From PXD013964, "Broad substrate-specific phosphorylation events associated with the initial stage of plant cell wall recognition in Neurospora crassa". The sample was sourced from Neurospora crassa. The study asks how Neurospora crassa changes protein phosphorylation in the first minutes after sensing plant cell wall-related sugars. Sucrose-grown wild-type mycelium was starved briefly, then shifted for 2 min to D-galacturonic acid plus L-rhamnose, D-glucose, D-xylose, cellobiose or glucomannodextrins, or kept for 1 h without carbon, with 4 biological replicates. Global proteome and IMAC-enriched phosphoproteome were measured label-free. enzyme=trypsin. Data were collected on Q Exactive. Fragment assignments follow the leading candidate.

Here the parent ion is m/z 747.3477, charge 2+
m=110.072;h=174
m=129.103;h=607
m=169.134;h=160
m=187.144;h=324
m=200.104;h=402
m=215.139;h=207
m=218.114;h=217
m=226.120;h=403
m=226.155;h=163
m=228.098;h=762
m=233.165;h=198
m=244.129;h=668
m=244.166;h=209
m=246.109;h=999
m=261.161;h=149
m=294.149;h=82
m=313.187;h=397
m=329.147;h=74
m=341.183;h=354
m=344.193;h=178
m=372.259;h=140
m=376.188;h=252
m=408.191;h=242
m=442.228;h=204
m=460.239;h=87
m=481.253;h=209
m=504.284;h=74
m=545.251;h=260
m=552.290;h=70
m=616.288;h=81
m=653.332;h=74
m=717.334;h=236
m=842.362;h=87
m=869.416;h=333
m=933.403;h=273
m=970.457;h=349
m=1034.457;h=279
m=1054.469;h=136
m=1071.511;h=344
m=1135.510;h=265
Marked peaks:
| m/z | ion |
|---|---|
| 110.072 | imm(H) |
| 129.103 | y1-H2O |
| 187.144 | internal TL-CO |
| 215.139 | internal TL |
| 218.114 | a3 |
| 228.098 | b3-H2O |
| 246.109 | b3 |
| 294.149 | y2 |
| 341.183 | b4-H2O |
| 344.193 | y3-CH4SO |
| 408.191 | y3 |
| 442.228 | b5-H2O |
| 460.239 | b5 |
| 481.253 | y4-CH4SO |
| 545.251 | y4 |
| 552.290 | y5-CH4SO |
| 616.288 | y5 |
| 717.334 | y6 |
| 869.416 | y8-CH4SO |
| 933.403 | y8 |
| 970.457 | y9-CH4SO |
| 1034.457 | y9 |
| 1071.511 | y10-CH4SO |
| 1135.510 | y10 |
Rank 1: SGTLTTSETAHNM[Oxidation]K [confident]
Modifications: oxidation on M13
Chemical formula: C59H100N18O25S
Theoretical neutral mass: 1492.6828 Da
Matched intensity: 67%
From protein: Elongation factor 2 (cot-3, Q96X45)
Organism: Neurospora crassa
Neutral mass: 1492.681 Da
Order not shown by the fragments: S1-T3, S7-E8, M13-K14